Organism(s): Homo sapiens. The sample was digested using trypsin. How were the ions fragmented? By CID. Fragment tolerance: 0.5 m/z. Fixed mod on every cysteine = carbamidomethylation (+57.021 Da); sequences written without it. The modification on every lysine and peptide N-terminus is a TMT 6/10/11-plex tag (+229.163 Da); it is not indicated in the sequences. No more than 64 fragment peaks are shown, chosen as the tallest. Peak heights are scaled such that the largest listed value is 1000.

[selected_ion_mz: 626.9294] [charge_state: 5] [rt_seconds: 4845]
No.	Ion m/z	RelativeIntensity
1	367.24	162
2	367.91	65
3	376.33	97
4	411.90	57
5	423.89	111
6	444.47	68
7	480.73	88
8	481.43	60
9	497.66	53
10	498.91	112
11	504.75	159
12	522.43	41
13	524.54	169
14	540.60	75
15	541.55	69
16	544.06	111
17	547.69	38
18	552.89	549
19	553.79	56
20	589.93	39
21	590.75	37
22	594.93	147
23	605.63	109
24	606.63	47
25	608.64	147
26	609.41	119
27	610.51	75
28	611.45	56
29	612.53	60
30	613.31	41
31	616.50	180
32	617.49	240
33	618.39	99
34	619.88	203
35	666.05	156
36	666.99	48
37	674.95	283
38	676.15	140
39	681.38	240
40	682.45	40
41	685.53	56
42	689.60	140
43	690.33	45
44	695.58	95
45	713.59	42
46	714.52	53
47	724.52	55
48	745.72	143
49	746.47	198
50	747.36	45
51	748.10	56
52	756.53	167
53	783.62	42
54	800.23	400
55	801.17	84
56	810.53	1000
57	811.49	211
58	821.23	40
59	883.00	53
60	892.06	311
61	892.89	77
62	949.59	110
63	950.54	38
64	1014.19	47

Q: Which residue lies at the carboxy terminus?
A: K = lysine.

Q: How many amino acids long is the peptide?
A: Its length is 18 residues.

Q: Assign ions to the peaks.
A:
810.53 → b9++
892.06 → b10++
674.95 → y8++
681.38 → b7++
524.54 → y5++
756.53 → y9++
367.24 → y2++
504.75 → y9+++
949.59 → b11++
376.33 → y1+

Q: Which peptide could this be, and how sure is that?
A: KEEEEEEEEYDEGSNLKK
Certainty: secure, 99%

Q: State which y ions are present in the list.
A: y1, y2, y5, y8 and y9.

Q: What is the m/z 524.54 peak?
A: m/z 524.54 corresponds to y5++, i.e. the last 5 residues (SNLKK), charge 2+.